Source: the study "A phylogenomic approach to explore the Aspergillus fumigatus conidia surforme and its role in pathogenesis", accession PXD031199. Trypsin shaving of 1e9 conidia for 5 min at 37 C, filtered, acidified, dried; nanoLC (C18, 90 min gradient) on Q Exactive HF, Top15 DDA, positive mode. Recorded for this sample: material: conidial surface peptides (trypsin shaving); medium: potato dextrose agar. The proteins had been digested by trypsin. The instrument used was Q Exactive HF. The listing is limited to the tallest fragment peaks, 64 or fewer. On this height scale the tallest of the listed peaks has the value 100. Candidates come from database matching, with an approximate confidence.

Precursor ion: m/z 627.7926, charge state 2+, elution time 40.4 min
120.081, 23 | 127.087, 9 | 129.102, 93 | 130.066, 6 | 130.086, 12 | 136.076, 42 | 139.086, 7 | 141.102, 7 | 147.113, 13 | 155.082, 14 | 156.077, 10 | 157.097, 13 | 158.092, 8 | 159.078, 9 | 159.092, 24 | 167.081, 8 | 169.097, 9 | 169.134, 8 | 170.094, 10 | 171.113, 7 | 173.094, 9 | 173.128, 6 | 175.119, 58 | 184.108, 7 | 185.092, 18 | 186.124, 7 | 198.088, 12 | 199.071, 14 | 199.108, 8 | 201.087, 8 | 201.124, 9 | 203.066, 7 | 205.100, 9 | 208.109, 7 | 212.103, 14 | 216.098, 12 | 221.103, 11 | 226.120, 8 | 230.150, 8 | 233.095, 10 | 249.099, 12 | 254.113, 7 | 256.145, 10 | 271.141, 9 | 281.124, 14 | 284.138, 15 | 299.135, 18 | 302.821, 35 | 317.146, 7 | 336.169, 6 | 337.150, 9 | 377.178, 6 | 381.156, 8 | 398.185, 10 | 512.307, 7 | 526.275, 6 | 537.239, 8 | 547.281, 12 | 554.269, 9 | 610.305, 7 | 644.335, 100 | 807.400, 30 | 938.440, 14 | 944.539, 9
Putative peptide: GGTTMYPGISDR
P(correct): 99%
Modifications: none
Theoretical neutral mass: 1253.5710 Da
Mass error: -0.3 ppm
Neutral mass: 1253.571 Da
Peak labels: 136.076 immonium Y, 158.092 y1-NH3, 175.119 y1, 198.088 b3-H2O, 216.098 b3, 299.135 b4-H2O, 317.146 b4, 377.178 y3, 547.281 y5, 644.335 y6, 807.400 y7, 938.440 y8